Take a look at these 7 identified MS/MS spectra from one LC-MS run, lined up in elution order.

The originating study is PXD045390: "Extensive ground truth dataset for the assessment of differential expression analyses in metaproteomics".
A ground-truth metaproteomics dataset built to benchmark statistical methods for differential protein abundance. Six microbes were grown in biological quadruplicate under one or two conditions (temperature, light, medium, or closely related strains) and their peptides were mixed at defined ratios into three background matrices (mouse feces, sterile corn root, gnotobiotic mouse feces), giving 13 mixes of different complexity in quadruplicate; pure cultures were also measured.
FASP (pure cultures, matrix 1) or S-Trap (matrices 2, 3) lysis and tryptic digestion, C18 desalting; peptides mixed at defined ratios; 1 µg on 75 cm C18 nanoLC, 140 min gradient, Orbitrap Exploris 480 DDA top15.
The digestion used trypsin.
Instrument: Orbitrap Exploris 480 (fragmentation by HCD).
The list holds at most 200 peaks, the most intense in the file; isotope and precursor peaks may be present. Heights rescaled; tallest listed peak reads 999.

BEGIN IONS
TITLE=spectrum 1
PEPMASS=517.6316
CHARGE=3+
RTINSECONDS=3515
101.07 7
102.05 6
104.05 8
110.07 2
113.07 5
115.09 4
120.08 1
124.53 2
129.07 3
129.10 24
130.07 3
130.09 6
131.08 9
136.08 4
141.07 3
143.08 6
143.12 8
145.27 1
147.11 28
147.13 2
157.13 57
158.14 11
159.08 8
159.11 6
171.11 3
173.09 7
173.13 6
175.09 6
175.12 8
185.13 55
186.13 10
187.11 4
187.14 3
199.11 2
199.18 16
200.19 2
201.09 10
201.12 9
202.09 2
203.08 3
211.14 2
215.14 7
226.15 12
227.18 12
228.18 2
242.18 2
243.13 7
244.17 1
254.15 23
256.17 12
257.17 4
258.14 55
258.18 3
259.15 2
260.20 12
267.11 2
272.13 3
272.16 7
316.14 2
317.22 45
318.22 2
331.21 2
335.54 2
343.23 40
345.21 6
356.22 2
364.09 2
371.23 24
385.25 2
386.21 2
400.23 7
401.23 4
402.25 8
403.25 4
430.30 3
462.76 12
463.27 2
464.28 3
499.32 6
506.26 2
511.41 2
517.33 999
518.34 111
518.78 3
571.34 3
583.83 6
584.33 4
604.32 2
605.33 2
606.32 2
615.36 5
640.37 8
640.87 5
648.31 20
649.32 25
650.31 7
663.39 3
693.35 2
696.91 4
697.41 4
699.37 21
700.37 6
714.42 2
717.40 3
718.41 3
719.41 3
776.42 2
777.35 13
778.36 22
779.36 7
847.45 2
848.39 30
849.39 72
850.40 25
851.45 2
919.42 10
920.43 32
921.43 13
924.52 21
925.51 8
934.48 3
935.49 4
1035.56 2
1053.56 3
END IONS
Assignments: 101.07: imm Q; 102.05: imm E; 129.10: y1-H2O; 130.09: y1-NH3; 131.08: a2; 141.07: b2-H2O; 147.11: y1; 159.08: b2; 244.17: a3; 254.15: b3-H2O; 272.16: b3; 345.21: y3; 385.25: b4; 462.76: y8^2+; 583.83: y10^2+; 584.33: y10^2+ 13C; 640.37: y11^2+; 640.87: y11^2+ 13C; 696.91: y12^2+; 697.41: y12^2+ 13C; 699.37: y6; 700.37: y6 13C; 924.52: y8; 1035.56: y9-H2O; 1053.56: y9
First choice: GTILIEPKPQEPTK, probability 90%; else GTLLIEPKPQEPTK, probability 10%
Error: +0.9 ppm
Matched intensity: 10%
Bond coverage: 8 of 13
Observed mass: 1549.873 Da

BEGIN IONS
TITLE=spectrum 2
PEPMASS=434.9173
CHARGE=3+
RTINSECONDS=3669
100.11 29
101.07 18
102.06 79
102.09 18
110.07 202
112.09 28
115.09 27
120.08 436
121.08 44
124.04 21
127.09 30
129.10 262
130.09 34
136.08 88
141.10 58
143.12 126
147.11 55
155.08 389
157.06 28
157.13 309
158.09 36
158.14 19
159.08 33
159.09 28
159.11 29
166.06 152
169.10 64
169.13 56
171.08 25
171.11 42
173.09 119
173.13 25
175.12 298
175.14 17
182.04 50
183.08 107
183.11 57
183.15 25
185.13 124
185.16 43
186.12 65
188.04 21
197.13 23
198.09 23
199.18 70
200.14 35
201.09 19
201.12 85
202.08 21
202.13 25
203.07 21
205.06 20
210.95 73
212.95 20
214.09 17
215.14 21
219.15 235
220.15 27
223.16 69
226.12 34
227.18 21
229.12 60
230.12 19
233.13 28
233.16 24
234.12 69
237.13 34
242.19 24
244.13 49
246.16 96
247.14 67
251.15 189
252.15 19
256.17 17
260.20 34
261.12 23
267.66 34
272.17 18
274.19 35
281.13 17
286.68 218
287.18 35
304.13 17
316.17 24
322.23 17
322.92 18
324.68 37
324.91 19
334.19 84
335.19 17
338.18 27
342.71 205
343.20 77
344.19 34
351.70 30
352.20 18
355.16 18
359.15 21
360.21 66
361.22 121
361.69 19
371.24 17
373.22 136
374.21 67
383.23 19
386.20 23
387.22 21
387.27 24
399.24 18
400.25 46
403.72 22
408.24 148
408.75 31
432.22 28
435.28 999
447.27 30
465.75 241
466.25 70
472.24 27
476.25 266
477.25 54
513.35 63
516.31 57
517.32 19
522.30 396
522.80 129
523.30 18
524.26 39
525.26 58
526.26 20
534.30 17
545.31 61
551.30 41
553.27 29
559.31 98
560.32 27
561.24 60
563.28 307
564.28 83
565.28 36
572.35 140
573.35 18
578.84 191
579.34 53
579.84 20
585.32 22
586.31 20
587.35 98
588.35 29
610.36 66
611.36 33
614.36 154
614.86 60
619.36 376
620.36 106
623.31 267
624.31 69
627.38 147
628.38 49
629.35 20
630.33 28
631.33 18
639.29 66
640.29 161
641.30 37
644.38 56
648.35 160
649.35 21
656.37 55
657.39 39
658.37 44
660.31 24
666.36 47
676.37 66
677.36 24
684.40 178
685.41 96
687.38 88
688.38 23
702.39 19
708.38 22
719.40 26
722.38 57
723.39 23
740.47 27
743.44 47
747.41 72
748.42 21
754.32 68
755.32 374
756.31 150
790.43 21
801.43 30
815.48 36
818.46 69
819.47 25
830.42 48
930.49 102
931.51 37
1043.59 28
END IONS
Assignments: 112.09: imm R-NH3; 158.09: y1-NH3; 175.12: y1; 242.19: b2; 274.19: y2; 344.19: y3-NH3; 361.22: y3; 383.23: b4-NH3; 400.25: b4; 472.24: y9-NH3^2+; 476.25: y4; 477.25: y4 13C; 513.35: b5; 563.28: y5; 564.28: y5 13C; 565.28: y5 13C2; 610.36: b6-NH3; 611.36: b6-NH3 13C; 627.38: b6; 628.38: b6 13C; 676.37: y6; 740.47: b7
First choice: KLTGLNLSDSVR, probability 90%
Error: -0.2 ppm
Matched intensity: 13%
Bond coverage: 9 of 11
Observed mass: 1301.730 Da

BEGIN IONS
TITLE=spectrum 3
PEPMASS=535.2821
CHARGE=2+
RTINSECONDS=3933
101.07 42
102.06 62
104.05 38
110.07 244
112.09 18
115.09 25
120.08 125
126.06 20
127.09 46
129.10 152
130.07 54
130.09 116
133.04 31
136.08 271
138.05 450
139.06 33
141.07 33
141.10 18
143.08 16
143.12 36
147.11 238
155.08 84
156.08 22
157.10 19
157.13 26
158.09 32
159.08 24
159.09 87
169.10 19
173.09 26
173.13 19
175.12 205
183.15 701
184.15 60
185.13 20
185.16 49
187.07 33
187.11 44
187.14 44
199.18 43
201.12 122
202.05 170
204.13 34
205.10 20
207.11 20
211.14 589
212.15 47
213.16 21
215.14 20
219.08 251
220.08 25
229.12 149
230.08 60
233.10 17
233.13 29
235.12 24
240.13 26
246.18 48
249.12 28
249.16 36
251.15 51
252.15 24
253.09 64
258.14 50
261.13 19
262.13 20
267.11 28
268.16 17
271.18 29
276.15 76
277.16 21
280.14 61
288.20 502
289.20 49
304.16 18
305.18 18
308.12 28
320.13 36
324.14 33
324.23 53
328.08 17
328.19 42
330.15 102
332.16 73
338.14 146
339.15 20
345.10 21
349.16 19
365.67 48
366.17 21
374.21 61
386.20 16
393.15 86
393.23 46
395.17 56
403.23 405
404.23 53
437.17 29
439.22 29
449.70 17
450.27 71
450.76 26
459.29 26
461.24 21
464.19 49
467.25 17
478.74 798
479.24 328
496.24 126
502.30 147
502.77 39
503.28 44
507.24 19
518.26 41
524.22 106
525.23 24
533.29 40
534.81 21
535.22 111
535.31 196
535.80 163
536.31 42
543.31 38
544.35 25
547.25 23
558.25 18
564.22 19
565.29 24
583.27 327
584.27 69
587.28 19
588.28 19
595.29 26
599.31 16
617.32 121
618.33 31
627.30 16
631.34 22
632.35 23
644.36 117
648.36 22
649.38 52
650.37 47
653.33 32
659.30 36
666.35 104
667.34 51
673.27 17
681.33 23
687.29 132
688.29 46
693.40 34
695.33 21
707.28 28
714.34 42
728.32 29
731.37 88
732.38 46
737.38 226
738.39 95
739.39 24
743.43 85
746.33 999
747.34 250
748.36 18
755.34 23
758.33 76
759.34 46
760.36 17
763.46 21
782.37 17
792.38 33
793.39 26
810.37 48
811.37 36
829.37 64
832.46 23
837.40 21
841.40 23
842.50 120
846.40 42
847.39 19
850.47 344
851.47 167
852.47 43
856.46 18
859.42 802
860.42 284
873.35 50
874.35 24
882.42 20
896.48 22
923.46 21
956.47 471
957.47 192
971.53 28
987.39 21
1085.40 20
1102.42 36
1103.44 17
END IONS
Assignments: 102.06: imm E; 129.10: y1-H2O; 130.09: y1-NH3; 136.08: imm Y; 147.11: y1; 183.15: a2; 184.15: a2 13C; 211.14: b2; 212.15: b2 13C; 249.16: int(LY-CO); 258.14: y2-H2O; 276.15: y2; 277.16: int(LY); 308.12: int(YSG); 324.23: b3; 374.21: int(PLY); 437.17: int(SGYE); 439.22: y3; 461.24: int(PLYS); 478.74: y8^2+; 479.24: y8^2+ 13C; 496.24: y4; 518.26: int(PLYSG); 583.27: y5; 584.27: y5 13C; 631.34: b6; 681.33: int(PLYSGY); 728.32: y6-H2O; 746.33: y6; 747.34: y6 13C; 841.40: y7-H2O; 859.42: y7; 860.42: y7 13C; 923.46: b8; 956.47: y8; 957.47: y8 13C
First choice: LPLYSGYEK, probability 99%
Error: +0.5 ppm
Matched intensity: 44%
Bond coverage: 8 of 8
Observed mass: 1068.550 Da
Looks chimeric with: AEHWYADNDVDLR (3+), giving 175.12: y1; 288.20: y2; 338.14: b3; 403.23: y3; 502.30: y4; 617.32: y5; 687.29: b5; 731.37: y6; 846.40: y7; 873.35: b7; 987.39: b8; 1102.42: b9

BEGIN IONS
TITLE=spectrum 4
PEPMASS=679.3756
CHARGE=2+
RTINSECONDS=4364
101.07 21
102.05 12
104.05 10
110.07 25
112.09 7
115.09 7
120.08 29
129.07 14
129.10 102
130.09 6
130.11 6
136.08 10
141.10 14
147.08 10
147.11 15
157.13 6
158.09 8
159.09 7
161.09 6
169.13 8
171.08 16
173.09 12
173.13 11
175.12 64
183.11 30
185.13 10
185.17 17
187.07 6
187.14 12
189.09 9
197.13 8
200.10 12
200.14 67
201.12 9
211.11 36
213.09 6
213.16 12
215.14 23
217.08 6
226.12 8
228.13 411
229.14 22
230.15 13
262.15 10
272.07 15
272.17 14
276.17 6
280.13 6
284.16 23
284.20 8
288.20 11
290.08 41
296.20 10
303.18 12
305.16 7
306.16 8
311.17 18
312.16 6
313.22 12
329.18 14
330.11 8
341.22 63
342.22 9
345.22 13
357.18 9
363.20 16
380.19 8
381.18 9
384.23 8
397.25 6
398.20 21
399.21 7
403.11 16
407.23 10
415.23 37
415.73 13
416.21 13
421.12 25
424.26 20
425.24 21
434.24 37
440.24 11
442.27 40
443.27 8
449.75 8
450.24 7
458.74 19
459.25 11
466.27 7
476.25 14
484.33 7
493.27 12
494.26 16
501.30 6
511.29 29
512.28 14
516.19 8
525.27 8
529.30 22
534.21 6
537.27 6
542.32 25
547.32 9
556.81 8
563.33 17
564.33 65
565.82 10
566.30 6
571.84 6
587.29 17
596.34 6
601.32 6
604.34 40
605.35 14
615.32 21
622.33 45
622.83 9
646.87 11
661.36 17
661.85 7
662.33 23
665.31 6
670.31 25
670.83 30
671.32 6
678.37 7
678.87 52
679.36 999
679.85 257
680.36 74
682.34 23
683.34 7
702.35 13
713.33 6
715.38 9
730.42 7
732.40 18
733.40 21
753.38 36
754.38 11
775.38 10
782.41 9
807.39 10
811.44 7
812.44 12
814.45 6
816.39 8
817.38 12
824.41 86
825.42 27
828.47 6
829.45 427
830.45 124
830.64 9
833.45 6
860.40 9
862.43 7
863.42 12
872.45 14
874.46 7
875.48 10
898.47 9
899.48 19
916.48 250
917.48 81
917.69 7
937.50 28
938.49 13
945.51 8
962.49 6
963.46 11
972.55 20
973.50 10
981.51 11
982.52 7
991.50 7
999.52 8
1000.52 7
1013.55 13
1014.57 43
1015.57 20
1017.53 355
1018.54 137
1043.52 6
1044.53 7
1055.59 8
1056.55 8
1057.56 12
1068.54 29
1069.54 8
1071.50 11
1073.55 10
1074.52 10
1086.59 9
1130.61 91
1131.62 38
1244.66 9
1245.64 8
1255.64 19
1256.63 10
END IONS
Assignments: 101.07: imm Q; 112.09: imm R-NH3; 157.13: int(LA-CO); 158.09: y1-NH3; 161.09: int(TS-CO); 171.08: int(TS-H2O); 173.09: int(AT); 175.12: y1; 185.13: int(LA); 187.14: int(IT-CO); 189.09: int(TS); 197.13: int(IT-H2O); 200.14: a2; 211.11: b2-NH3; 215.14: int(IT); 226.12: int(PQ); 228.13: b2; 229.14: b2 13C; 262.15: y2; 311.17: int(NIT-H2O); 313.22: a3; 329.18: int(NIT); 341.22: b3; 342.22: b3 13C; 363.20: y3; 415.23: y8^2+; 415.73: y8^2+ 13C; 416.21: int(NITS); 424.26: b4-H2O; 425.24: b4-NH3; 434.24: y4; 442.27: b4; 443.27: b4 13C; 458.74: y9^2+; 459.25: y9^2+ 13C; 501.30: a5; 511.29: b5-H2O; 529.30: b5; 547.32: y5; 556.81: y11-H2O^2+; 565.82: y11^2+; 604.34: y6; 605.35: y6 13C; 715.38: y7-NH3; 732.40: y7; 811.44: b8; 829.45: y8; 830.45: y8 13C; 898.47: y9-H2O; 916.48: y9; 917.48: y9 13C; 999.52: y10-H2O; 1000.52: y10-H2O 13C; 1017.53: y10; 1018.54: y10 13C; 1130.61: y11; 1131.62: y11 13C; 1244.66: y12
First choice: LNITSPQGLATSR, probability 99%
Error: +0.4 ppm
Matched intensity: 46%
Bond coverage: 12 of 12
Observed mass: 1356.737 Da

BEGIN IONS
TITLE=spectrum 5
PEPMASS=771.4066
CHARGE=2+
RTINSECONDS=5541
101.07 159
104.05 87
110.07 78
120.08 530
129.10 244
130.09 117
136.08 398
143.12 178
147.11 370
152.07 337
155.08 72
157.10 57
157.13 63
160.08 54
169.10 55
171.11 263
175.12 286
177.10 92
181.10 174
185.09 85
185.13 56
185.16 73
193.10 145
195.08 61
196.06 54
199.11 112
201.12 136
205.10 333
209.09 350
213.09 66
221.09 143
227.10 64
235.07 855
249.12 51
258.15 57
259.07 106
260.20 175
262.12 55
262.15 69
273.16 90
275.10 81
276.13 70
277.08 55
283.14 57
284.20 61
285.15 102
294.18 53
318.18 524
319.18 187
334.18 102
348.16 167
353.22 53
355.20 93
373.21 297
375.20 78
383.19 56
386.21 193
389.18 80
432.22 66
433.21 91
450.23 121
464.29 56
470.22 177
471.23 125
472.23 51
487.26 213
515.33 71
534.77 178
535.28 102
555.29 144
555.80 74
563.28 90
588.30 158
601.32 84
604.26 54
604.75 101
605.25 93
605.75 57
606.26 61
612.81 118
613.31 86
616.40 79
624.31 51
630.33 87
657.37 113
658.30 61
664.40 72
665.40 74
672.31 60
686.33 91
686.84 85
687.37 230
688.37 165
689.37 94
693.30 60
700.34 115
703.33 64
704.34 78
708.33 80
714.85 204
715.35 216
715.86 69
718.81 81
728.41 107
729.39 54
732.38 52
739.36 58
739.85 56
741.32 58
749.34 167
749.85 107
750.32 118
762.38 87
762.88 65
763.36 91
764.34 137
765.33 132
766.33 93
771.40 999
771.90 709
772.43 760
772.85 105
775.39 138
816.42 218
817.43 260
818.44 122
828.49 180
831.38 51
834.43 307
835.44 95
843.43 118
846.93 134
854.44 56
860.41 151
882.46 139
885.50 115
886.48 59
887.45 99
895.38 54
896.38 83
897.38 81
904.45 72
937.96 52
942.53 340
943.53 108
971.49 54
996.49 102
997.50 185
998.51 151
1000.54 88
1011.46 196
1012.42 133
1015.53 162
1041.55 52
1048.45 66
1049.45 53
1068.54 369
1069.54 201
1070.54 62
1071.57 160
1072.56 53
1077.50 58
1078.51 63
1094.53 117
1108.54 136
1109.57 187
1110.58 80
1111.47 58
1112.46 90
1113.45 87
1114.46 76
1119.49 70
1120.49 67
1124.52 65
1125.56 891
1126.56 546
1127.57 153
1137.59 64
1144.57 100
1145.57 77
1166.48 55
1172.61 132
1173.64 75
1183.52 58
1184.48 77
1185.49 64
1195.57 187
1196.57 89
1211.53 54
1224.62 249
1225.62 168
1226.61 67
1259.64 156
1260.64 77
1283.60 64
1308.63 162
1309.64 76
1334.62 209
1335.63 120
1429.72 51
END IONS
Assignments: 101.07: imm Q; 120.08: imm F; 175.12: y1; 177.10: a2; 205.10: b2; 283.14: int(GPQ); 318.18: b3; 386.21: y3; 487.26: y4; 534.77: y10^2+; 535.28: y10^2+ 13C; 563.28: y11^2+; 657.37: y6; 728.41: y7; 843.43: y8; 971.49: y9; 1068.54: y10; 1069.54: y10 13C; 1070.54: y10 13C2; 1108.54: y11-NH3; 1125.56: y11; 1126.56: y11 13C; 1127.57: y11 13C2
First choice: GFLVGPQDAGLTPNR, probability 99%
Error: -0.7 ppm
Matched intensity: 20%
Bond coverage: 11 of 14
Observed mass: 1540.799 Da

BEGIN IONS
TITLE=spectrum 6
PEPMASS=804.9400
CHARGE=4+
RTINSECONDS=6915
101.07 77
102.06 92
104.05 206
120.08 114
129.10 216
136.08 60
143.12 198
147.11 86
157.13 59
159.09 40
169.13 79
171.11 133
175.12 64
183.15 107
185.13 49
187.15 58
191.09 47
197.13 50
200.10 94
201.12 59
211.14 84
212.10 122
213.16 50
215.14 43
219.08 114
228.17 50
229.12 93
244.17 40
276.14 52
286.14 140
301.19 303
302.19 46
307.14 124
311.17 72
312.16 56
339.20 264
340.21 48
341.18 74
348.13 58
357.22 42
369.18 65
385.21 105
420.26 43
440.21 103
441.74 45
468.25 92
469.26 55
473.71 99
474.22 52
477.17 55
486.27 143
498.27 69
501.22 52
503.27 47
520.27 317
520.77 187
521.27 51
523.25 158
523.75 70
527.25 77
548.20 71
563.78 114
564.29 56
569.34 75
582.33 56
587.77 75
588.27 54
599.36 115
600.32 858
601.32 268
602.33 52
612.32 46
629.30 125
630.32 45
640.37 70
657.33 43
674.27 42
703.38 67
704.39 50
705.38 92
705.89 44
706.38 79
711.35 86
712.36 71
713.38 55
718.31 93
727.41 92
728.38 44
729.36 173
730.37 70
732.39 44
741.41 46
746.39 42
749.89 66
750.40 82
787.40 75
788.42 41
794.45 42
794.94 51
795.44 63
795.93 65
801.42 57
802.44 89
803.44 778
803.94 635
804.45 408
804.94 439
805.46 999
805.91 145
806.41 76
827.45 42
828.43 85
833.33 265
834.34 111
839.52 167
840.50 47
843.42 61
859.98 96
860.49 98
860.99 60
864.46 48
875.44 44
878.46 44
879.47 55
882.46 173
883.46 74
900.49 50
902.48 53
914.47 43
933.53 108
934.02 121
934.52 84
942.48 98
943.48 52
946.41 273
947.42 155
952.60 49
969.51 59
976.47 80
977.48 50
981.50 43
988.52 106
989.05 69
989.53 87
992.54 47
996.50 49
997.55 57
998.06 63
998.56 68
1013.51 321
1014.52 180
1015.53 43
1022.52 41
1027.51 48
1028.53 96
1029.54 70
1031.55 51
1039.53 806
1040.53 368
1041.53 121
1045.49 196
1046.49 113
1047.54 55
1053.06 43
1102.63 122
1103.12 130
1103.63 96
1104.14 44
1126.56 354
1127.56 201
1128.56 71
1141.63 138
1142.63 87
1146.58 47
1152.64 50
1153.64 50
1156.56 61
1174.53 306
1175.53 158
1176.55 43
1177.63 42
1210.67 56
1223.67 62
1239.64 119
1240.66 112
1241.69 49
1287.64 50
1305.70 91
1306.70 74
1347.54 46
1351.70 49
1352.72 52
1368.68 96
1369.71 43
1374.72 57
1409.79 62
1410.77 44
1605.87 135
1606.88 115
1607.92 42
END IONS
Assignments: 101.07: imm Q; 102.06: imm E; 104.05: imm M; 120.08: imm F; 129.10: y1-H2O; 143.12: a2; 147.11: y1; 171.11: b2; 286.14: b3; 301.19: y3; 302.19: y3 13C; 339.20: int(PLQ); 340.21: int(PLQ) 13C; 341.18: int(PVGS); 357.22: a4; 385.21: b4; 441.74: b9^2+; 486.27: int(PLQF); 501.22: int(PGNTM); 520.27: y9^2+; 520.77: y9^2+ 13C; 521.27: y9^2+ 13C2; 612.32: b12^2+; 705.38: y13^2+; 705.89: y13^2+ 13C; 746.39: y14-NH3^2+; 749.89: b14^2+; 750.40: b14^2+ 13C; 788.42: y7; 794.45: y15-H2O^2+; 794.94: y15-NH3^2+; 859.98: y16^2+; 860.49: y16^2+ 13C; 860.99: y16^2+ 13C2; 864.46: b9-H2O; 882.46: b9; 883.46: b9 13C; 902.48: y8; 933.53: y17^2+; 988.52: y18-H2O^2+; 989.05: y18-NH3^2+; 997.55: y18^2+; 1013.51: b10; 1014.52: b10 13C; 1015.53: b10 13C2; 1022.52: y9-NH3; 1039.53: y9; 1040.53: y9 13C; 1041.53: y9 13C2; 1102.63: y20^2+; 1152.64: y10; 1153.64: y10 13C; 1223.67: b12; 1351.70: b13; 1352.72: y12; 1605.87: y15; 1606.88: y15 13C
First choice: AVDVKPGNTMPLQFIPVGSIIHNVEMKPGK, probability 99%
Error: +3.4 ppm
Matched intensity: 31%
Bond coverage: 17 of 29
Observed mass: 3215.731 Da
Looks chimeric with: M(+15.99)AEEAGLDLVEISPNVEPPVC(+57.02)K (3+), giving 219.08: b2; 307.14: y2; 348.13: b3; 477.17: b4; 548.20: b5; 600.32: y5; 718.31: b7; 729.36: y6; 828.43: y7; 833.33: b8; 1045.49: b10; 1126.56: y10; 1174.53: b11; 1239.64: y11; 1368.68: y12

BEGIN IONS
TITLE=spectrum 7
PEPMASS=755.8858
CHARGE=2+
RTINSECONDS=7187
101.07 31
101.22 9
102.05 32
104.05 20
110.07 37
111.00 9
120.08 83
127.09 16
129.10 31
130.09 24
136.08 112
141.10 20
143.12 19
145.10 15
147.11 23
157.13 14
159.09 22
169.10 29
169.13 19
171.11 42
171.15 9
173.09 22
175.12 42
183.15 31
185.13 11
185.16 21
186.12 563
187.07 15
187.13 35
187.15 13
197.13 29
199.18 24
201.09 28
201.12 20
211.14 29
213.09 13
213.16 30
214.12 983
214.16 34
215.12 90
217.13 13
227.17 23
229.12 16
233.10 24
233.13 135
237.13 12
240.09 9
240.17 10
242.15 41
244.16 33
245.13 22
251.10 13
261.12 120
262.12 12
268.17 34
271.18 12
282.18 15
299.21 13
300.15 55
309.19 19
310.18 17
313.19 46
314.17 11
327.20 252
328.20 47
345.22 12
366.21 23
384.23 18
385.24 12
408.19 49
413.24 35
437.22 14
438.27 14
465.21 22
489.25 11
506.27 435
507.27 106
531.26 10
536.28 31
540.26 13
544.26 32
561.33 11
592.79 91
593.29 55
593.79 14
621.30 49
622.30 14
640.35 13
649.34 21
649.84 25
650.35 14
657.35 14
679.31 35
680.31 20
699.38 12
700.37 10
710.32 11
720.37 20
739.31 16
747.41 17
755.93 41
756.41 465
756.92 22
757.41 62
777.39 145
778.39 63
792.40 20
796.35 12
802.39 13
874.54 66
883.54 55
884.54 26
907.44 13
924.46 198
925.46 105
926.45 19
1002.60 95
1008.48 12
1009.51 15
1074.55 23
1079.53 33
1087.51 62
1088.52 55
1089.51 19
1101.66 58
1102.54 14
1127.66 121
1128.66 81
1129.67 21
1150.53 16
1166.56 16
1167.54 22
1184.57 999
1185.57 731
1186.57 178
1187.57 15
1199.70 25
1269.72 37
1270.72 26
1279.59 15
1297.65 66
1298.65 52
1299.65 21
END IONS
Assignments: 120.08: imm F; 136.08: imm Y; 175.12: y1; 183.15: int(IP-CO); 185.16: int(VI-CO); 186.12: a2; 187.13: a2 13C; 211.14: int(IP); 213.09: int(DP); 213.16: int(VI); 214.12: b2; 215.12: b2 13C; 233.13: int(PY-CO); 245.13: y2-NH3; 261.12: int(PY); 262.12: int(PY) 13C; 299.21: a3; 309.19: b3-H2O; 310.18: b3-NH3; 327.20: b3; 328.20: b3 13C; 465.21: int(PYFG); 489.25: y4-NH3; 506.27: y4; 507.27: y4 13C; 544.26: y9^2+; 592.79: y10^2+; 593.29: y10^2+ 13C; 621.30: y5; 622.30: y5 13C; 649.34: y11^2+; 649.84: y11^2+ 13C; 679.31: int(PYFGVD); 680.31: int(PYFGVD) 13C; 720.37: y6; 777.39: y7; 778.39: y7 13C; 924.46: y8; 925.46: y8 13C; 926.45: y8 13C2; 1087.51: y9; 1088.52: y9 13C; 1102.54: b10; 1166.56: y10-H2O; 1167.54: y10-NH3; 1184.57: y10; 1185.57: y10 13C; 1186.57: y10 13C2; 1297.65: y11; 1298.65: y11 13C; 1299.65: y11 13C2
First choice: NVIPYFGVDPFSR, probability 99%
Error: -3.0 ppm
Matched intensity: 70%
Bond coverage: 10 of 12
Observed mass: 1509.757 Da
Looks chimeric with: QLAAPFPLLSAVGAR (2+), giving 242.15: b2; 313.19: b3; 384.23: b4; 883.54: y9; 1127.66: y11